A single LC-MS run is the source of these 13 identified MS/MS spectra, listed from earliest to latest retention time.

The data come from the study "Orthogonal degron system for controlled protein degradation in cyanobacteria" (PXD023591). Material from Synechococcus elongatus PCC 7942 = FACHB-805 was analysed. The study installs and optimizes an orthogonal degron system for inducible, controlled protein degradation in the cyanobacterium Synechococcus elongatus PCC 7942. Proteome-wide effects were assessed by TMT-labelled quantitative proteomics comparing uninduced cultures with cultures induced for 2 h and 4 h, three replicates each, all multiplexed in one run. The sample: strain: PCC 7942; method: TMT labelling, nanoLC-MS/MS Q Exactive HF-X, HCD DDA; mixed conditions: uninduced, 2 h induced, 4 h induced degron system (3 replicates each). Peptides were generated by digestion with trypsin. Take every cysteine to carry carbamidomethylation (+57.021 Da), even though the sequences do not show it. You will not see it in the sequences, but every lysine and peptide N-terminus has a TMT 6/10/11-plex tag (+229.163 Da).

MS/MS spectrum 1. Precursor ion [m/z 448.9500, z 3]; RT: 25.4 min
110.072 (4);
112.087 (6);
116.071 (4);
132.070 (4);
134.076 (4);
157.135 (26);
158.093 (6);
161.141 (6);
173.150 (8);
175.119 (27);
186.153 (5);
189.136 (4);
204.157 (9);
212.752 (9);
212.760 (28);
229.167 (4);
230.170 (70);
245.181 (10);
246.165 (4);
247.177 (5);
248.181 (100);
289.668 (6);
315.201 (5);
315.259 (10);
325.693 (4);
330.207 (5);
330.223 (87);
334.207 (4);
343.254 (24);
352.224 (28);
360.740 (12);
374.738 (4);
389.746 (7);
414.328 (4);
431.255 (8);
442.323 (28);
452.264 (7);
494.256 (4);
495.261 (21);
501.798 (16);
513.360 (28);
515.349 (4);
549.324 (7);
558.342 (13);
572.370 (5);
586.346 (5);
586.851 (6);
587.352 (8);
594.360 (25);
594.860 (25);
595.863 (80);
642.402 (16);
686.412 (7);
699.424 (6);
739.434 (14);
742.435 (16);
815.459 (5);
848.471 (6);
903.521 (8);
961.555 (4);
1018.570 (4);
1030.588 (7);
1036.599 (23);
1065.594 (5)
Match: LVAEGNKR, probability 99%
Cleavages seen: 6 of 7
Matched peaks: tag ion (230.170) | y4++ (352.224) | b2 (442.323) | b3 (513.360) | y1 (175.119) | b1 (343.254) | y7++ (501.798) | b4 (642.402) | a1 (315.259) | y6 (903.521) | y6++ (452.264) | y4-NH3 (686.412) | b5 (699.424) | y1-NH3 (158.093) | imm. R-NH3 (112.087) | y5-NH3 (815.459) | y3-NH3++ (315.201) | y2-NH3 (515.349) | a2 (414.328)

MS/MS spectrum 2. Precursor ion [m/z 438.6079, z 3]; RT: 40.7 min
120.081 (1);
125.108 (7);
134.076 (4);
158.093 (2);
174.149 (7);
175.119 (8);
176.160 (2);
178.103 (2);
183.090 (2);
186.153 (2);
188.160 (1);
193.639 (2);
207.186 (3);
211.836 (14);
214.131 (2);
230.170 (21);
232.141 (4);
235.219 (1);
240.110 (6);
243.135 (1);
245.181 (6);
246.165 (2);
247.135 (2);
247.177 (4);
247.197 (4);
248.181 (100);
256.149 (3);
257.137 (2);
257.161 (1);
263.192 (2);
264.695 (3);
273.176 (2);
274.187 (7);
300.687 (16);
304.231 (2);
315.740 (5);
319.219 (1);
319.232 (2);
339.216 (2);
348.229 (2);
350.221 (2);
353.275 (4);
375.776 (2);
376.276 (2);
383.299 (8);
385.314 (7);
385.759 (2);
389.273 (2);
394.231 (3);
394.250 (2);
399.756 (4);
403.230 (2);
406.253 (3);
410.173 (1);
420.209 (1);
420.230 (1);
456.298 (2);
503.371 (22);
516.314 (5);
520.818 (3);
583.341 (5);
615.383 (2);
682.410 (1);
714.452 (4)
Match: RVDVVLEVR, probability 99%
Cleavages seen: 7 of 8
Matched peaks: tag ion (230.170) | b3++ (300.687) | y1 (175.119) | y2 (274.187) | y4 (516.314) | b3-NH3 (583.341) | b5++ (399.756) | y6 (714.452) | b7++ (520.818) | y1-NH3 (158.093) | y5 (615.383) | y3 (403.230) | b1++ (193.639) | b6++ (456.298) | b4++ (350.221) | b4-NH3 (682.410) | y2-NH3 (257.161)

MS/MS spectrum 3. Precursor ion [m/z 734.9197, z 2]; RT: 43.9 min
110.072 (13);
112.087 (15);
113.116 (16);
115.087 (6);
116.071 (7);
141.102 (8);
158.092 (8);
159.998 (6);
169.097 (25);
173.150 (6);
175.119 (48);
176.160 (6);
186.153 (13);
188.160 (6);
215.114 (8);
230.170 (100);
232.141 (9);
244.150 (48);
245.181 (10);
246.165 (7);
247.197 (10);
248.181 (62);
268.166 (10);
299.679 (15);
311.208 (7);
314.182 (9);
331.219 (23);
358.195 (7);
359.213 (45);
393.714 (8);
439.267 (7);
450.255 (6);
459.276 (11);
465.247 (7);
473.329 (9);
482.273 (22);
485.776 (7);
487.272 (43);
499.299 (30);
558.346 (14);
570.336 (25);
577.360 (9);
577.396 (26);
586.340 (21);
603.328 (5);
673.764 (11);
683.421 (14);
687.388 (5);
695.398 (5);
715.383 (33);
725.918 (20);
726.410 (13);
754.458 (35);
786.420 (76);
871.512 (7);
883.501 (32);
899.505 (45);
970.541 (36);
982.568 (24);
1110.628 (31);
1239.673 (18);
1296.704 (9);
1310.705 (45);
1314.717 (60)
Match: EQVEAIAPAVGR, probability 99%
Cleavages seen: 9 of 11
Matched peaks: tag ion (230.170) | b5 (786.420) | y1 (175.119) | b1 (359.213) | b6 (899.505) | b2 (487.272) | b7 (970.541) | y8 (754.458) | b4 (715.383) | y9 (883.501) | y11 (1110.628) | y5 (499.299) | y6 (570.336) | internal-AP (169.097) | y10 (982.568) | a1 (331.219) | y5-NH3 (482.273) | b3 (586.340) | precursor-H2O++ (725.918) | imm. R-NH3 (112.087) | a3 (558.346) | y7 (683.421) | precursor-NH3++ (726.410) | a2 (459.276) | internal-PAV (268.166) | y2 (232.141) | y3-NH3 (314.182) | y1-NH3 (158.092) | y2-NH3 (215.114) | internal-AP-CO (141.102) | a6 (871.512) | a4 (687.388)

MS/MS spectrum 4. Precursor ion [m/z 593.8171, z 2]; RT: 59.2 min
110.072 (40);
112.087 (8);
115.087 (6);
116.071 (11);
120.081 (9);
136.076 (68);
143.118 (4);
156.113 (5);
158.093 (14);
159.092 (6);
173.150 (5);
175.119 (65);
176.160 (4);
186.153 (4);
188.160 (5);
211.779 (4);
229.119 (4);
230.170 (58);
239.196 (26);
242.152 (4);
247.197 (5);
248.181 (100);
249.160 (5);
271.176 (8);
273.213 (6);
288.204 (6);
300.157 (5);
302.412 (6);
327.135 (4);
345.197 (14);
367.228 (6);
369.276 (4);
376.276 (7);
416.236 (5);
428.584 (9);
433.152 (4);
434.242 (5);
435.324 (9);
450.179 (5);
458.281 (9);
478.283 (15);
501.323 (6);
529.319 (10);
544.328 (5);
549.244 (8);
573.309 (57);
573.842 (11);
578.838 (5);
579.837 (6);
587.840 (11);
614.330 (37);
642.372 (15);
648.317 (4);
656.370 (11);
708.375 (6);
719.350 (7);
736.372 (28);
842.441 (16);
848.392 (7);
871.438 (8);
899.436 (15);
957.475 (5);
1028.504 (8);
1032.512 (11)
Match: DLDYYLR, probability 99%
Cleavages seen: 6 of 6
Matched peaks: imm. Y (136.076) | y1 (175.119) | tag ion (230.170) | b3 (573.309) | y4 (614.330) | b4 (736.372) | y6 (842.441) | b5 (899.436) | y1-NH3 (158.093) | b1 (345.197) | b2 (458.281) | a5 (871.438) | imm. R-NH3 (112.087) | y2-NH3 (271.176) | a4 (708.375) | y2 (288.204) | y3-NH3 (434.242)

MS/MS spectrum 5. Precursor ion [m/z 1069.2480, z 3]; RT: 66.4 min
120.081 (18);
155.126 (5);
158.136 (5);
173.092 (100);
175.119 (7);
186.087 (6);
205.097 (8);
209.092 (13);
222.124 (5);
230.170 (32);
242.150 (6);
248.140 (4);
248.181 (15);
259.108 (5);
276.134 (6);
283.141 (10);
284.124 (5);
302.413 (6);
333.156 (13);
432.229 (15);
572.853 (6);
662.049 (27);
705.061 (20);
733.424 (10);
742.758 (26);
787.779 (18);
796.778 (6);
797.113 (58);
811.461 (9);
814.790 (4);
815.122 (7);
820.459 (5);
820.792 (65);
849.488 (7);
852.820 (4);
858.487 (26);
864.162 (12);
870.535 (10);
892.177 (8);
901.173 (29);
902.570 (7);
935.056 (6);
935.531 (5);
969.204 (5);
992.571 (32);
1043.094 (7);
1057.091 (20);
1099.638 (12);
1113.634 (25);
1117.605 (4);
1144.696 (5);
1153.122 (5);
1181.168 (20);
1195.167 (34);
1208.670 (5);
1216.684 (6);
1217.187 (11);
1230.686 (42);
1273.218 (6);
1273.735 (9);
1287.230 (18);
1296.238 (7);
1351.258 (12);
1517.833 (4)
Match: SDLKIETHKEDELYALQFGQPG, probability 99%
Cleavages seen: 13 of 21
Matched peaks: y2 (173.092) | b15++ (1230.686) | b14++ (1195.167) | b11++ (992.571) | tag ion (230.170) | b13++ (1113.634) | b12++ (1057.091) | b16++ (1287.230) | imm. F (120.081) | b2 (432.229) | internal-QFG (333.156) | b17++ (1351.258) | b9++ (870.535) | y3-H2O (283.141) | b4 (902.570) | b10++ (935.056) | b6++ (572.853) | b6 (1144.696) | y3-NH3 (284.124)

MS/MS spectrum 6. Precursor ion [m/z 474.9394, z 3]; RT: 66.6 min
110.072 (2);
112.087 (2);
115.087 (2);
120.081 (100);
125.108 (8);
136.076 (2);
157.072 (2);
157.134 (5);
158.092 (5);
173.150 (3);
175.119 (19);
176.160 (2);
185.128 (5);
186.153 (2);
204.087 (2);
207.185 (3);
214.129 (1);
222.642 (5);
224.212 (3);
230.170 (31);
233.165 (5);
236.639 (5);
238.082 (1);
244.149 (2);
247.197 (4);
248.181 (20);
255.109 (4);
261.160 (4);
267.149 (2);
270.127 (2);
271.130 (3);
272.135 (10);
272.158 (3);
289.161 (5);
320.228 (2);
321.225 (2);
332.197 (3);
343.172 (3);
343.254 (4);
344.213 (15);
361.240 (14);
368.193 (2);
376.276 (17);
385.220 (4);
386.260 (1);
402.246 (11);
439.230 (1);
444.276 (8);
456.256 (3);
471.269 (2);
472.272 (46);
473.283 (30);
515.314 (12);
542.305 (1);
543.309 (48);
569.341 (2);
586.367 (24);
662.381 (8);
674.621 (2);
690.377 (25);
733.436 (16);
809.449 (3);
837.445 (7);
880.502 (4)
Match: NQAFFLALNR, probability 99%
Cleavages seen: 9 of 9
Matched peaks: imm. F (120.081) | b3 (543.309) | b2 (472.272) | tag ion (230.170) | y4 (473.283) | b4 (690.377) | y5 (586.367) | y1 (175.119) | y6 (733.436) | b1 (344.213) | a3 (515.314) | y3 (402.246) | y2-NH3 (272.135) | a4 (662.381) | a2 (444.276) | b5 (837.445) | internal-FL-CO (233.165) | internal-LA-CO (157.134) | y1-NH3 (158.092) | y2 (289.161) | internal-LA (185.128) | internal-FL (261.160) | y7 (880.502) | y3-NH3 (385.220) | y4-NH3 (456.256) | a5 (809.449) | internal-FLA (332.197) | imm. R-NH3 (112.087) | y5-NH3 (569.341)

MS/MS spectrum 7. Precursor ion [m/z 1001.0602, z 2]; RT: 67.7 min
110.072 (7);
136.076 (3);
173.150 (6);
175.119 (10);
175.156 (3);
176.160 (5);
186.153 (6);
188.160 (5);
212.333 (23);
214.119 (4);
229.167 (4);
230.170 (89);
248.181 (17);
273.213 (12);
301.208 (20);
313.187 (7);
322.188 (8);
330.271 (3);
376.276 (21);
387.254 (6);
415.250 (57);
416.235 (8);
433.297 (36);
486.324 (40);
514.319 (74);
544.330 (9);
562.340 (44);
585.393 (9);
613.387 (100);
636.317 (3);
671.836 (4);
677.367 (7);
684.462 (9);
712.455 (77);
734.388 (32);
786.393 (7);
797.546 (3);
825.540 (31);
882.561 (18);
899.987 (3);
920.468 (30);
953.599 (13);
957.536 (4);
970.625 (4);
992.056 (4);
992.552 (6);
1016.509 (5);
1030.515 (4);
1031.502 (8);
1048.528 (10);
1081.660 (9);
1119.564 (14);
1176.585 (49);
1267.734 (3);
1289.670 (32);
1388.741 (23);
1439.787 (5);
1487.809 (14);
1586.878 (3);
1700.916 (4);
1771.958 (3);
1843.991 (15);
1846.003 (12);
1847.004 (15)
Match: ANVVVIGAQWGDEGK, probability 99%
Cleavages seen: 14 of 14
Matched peaks: b4 (613.387) | tag ion (230.170) | b5 (712.455) | b3 (514.319) | b2 (415.250) | y9 (1176.585) | y3 (562.340) | a3 (486.324) | y2 (433.297) | y10 (1289.670) | y5 (734.388) | b6 (825.540) | y6 (920.468) | y11 (1388.741) | y1 (376.276) | b1 (301.208) | b7 (882.561) | y8 (1119.564) | y12 (1487.809) | b8 (953.599) | a1 (273.213) | y7 (1048.528) | b9 (1081.660) | a4 (585.393) | y3-H2O (544.330) | a5 (684.462) | y7-NH3 (1031.502) | y4 (677.367) | internal-NVV (313.187) | a2 (387.254) | precursor-NH3++ (992.552) | b12 (1439.787) | precursor-H2O++ (992.056) | y14 (1700.916) | y7-H2O (1030.515) | internal-NV (214.119) | b10 (1267.734) | a6 (797.546) | y13 (1586.878)

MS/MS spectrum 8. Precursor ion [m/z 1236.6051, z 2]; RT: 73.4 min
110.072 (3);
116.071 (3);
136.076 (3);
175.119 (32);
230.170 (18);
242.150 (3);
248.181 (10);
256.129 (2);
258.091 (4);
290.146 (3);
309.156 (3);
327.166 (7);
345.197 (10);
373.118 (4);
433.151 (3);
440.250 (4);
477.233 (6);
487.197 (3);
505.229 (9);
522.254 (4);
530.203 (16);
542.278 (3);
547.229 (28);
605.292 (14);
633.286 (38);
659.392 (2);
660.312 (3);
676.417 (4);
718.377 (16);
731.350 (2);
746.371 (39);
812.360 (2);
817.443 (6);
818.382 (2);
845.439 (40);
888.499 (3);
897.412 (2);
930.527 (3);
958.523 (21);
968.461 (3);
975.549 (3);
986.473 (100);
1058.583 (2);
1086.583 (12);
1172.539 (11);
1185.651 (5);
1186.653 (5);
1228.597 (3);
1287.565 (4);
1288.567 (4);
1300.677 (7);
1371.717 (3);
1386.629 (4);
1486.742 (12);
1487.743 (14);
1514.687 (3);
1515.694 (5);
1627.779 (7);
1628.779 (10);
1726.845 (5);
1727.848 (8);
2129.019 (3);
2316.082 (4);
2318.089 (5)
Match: DCQIVLQVDADPASAIPCDR, probability 99%
Cleavages seen: 17 of 19
Matched peaks: y9 (986.473) | b5 (845.439) | b4 (746.371) | b3 (633.286) | y1 (175.119) | y4 (547.229) | b6 (958.523) | tag ion (230.170) | a4 (718.377) | y4-NH3 (530.203) | a3 (605.292) | b11 M+1 (1487.743) | b11 (1486.742) | b7 (1086.583) | y11 (1172.539) | y15 M+1 (1628.779) | b1 (345.197) | b2 (505.229) | y16 M+1 (1727.848) | internal-PASA (327.166) | b9 (1300.677) | y15 (1627.779) | a5 (817.443) | a2 (477.233) | y16 (1726.845) | y14 M+1 (1515.694) | b8 M+1 (1186.653) | b8 (1185.651) | internal-PASAI (440.250) | y12 M+1 (1288.567) | internal-PC (258.091) | internal-PCD (373.118) | y12 (1287.565) | y13 (1386.629) | y9-H2O (968.461) | y5 (660.312) | b10 (1371.717) | a6 (930.527) | internal-QI (242.150) | y3-NH3 (433.151) | y14 (1514.687) | y2 (290.146) | internal-PAS (256.129) | y7 (818.382) | a7 (1058.583) | y6 (731.350)

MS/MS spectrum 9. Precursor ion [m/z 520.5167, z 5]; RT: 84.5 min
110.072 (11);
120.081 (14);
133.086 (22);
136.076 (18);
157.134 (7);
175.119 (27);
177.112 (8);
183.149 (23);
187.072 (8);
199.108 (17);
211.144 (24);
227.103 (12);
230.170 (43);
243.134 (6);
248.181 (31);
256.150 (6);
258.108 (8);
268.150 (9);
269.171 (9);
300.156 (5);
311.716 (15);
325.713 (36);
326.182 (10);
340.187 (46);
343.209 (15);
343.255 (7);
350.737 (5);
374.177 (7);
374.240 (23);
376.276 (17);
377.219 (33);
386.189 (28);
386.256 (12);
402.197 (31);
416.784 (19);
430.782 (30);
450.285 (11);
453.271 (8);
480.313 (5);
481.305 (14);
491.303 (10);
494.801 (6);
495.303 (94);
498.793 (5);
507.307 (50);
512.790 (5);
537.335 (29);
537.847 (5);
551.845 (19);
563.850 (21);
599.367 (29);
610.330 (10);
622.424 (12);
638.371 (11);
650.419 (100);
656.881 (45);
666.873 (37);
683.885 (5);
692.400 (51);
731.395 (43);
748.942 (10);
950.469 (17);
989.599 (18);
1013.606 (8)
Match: IHGLPLEIIADAINQAKPAR, probability 99%
Cleavages seen: 18 of 19
Matched peaks: b4 (650.419) | b7++ (495.303) | y11++ (692.400) | y7++ (507.307) | internal-PLE (340.187) | y10++ (656.881) | tag ion (230.170) | b4++ (325.713) | b6++ (430.782) | b3 (537.335) | y9++ (599.367) | y1 (175.119) | internal-LP (211.144) | internal-LP-CO (183.149) | b5++ (374.240) | y8++ (563.850) | b8++ (551.845) | b7 (989.599) | y3 (343.209) | a4 (622.424) | y5++ (386.256) | imm. H (110.072) | y6++ (450.285) | y12++ (748.942) | y3-NH3 (326.182) | b3++ (269.171) | internal-AD (187.072) | internal-ADA (258.108) | y7 (1013.606) | internal-LPLE (453.271) | b1 (343.255) | internal-LE (243.134) | y4++ (350.737) | y7-NH3++ (498.793) | internal-IAD (300.156) | y11-NH3++ (683.885) | b2 (480.313)

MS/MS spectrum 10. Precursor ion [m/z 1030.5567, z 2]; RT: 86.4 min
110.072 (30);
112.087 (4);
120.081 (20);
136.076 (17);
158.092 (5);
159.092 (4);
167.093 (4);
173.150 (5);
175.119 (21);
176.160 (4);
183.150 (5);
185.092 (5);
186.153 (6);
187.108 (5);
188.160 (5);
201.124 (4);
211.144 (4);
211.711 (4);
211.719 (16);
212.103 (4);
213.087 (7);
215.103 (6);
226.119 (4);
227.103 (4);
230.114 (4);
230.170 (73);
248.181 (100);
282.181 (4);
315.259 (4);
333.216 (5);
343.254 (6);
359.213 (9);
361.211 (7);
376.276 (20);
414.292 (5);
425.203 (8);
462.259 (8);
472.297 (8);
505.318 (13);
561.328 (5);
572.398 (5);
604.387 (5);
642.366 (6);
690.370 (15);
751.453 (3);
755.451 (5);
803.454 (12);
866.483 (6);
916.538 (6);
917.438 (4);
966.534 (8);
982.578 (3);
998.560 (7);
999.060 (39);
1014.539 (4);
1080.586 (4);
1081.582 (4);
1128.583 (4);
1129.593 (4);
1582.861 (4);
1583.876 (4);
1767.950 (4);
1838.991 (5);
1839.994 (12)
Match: MTVELINPIAIEQGM[Oxidation]R, probability 90%
Cleavages seen: 7 of 15
Matched peaks: tag ion (230.170) | y1 (175.119) | b4 (690.370) | b5 (803.454) | y9-CH4SO (966.534) | b2 (462.259) | precursor-CH4SO++ (998.560) | b1 (361.211) | b6 (916.538) | b3 (561.328) | a1 (333.216) | y1-NH3 (158.092) | imm. R-NH3 (112.087) | y10-CH4SO M+1 (1081.582) | y10-CH4SO (1080.586)

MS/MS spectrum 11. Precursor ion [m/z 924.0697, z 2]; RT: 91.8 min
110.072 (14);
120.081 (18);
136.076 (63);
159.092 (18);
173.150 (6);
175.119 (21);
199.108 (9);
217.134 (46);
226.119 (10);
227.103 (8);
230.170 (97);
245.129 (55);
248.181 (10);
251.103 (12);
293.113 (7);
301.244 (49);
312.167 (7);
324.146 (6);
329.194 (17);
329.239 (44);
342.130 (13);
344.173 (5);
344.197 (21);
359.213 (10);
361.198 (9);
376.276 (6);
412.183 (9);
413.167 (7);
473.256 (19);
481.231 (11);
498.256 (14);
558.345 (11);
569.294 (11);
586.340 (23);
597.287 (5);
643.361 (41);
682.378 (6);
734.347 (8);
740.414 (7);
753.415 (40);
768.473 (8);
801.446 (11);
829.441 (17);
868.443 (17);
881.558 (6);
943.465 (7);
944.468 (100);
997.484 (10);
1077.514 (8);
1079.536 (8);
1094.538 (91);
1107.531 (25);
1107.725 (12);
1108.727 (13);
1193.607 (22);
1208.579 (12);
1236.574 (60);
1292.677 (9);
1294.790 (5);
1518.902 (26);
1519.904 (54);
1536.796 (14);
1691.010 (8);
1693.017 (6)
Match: VPQADLLIGAVLVPGR, probability 90%
Cleavages seen: 6 of 15
Matched peaks: tag ion (230.170) | a1 (301.244) | b1 (329.239) | y15 (1518.902) | y1 (175.119) | y3 (329.194) | y11 M+1 (1108.727) | y11 (1107.725) | y8 (768.473) | b5 (740.414) | y3-NH3 (312.167) | y9 (881.558)
Likely interfering peptide: ENLGWDYEPFVVPEDALAHWR (3+, m/z 924.80): y2 (361.198) | b2 (473.256) | y3 (498.256) | y4 (569.294) | b3 (586.340) | b4 (643.361) | y5 (682.378) | y6 (753.415) | b5 (829.441) | y7 (868.443) | b6 (944.468) | y8 (997.484) | y9 (1094.538) | b7 (1107.531) | y10 (1193.607) | b8 (1236.574) | y11 (1292.677) | y13 (1536.796)

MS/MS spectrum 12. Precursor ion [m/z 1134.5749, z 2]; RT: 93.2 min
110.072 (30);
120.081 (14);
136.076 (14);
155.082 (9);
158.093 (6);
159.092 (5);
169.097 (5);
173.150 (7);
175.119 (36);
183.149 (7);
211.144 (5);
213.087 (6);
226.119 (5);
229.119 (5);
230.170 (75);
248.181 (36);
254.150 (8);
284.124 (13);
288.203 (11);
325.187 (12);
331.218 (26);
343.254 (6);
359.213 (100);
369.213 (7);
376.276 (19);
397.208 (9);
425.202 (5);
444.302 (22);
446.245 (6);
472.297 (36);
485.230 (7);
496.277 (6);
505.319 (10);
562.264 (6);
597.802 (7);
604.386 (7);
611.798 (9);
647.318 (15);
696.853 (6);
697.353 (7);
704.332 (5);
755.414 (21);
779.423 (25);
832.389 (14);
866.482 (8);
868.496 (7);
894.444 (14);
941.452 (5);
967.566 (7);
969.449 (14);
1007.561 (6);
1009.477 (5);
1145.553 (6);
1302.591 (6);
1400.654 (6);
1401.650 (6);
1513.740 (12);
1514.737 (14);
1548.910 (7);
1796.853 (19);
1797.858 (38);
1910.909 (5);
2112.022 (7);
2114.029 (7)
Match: EIPADIVYEDDLCLAFR, probability 99%
Cleavages seen: 9 of 16
Matched peaks: b1 (359.213) | tag ion (230.170) | y15 M+1 (1797.858) | y1 (175.119) | b2 (472.297) | a1 (331.218) | y6 (779.423) | a2 (444.302) | b5 (755.414) | y15 (1796.853) | imm. Y (136.076) | y12 M+1 (1514.737) | y7 (894.444) | imm. F (120.081) | internal-PAD (284.124) | y12 (1513.740) | internal-IPAD (397.208) | b6 (868.496) | b7 (967.566) | internal-IP-CO (183.149) | internal-PADIV (496.277) | y1-NH3 (158.093) | y11 M+1 (1401.650) | y11 (1400.654) | internal-PA (169.097) | y8 (1009.477) | internal-DI (229.119) | internal-IP (211.144)

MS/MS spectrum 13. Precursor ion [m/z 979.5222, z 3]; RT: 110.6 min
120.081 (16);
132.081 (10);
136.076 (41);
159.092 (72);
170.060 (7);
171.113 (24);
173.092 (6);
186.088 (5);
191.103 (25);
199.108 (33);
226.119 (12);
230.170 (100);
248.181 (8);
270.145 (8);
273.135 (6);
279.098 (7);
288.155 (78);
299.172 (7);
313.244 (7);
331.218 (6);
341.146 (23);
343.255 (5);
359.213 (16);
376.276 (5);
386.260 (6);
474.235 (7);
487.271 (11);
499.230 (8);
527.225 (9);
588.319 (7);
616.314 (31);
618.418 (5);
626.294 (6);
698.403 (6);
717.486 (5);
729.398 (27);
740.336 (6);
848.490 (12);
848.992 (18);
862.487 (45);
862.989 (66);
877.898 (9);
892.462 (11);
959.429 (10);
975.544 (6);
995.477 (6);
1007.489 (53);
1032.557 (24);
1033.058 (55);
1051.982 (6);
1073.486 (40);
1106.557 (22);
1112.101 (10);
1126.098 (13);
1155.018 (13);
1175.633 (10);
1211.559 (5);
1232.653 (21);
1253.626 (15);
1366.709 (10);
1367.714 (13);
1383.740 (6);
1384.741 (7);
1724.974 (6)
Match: EQELYDVFLKPQDWVNWPTA, probability 90%
Cleavages seen: 14 of 19
Matched peaks: tag ion (230.170) | y3 (288.155) | imm. W (159.092) | b10++ M+1 (862.989) | b13++ M+1 (1033.058) | b6 (1007.489) | b10++ (862.487) | imm. Y (136.076) | internal-PT (199.108) | b3 (616.314) | b4 (729.398) | y2 (191.103) | b13++ (1032.557) | internal-PT-CO (171.113) | internal-PQD (341.146) | b7 (1106.557) | imm. F (120.081) | b1 (359.213) | b8 (1253.626) | b9 M+1 (1367.714) | internal-PQ (226.119) | b2 (487.271) | b5 (892.462) | b9 (1366.709) | internal-PQDW (527.225) | y3-H2O (270.145) | internal-NWPT (499.230) | y4 (474.235) | a3 (588.319) | internal-YD (279.098) | internal-PQDWV (626.294) | internal-KPQD (698.403) | y2-H2O (173.092) | a1 (331.218) | internal-PQDWVN (740.336) | internal-FLK (618.418) | internal-VFLK (717.486)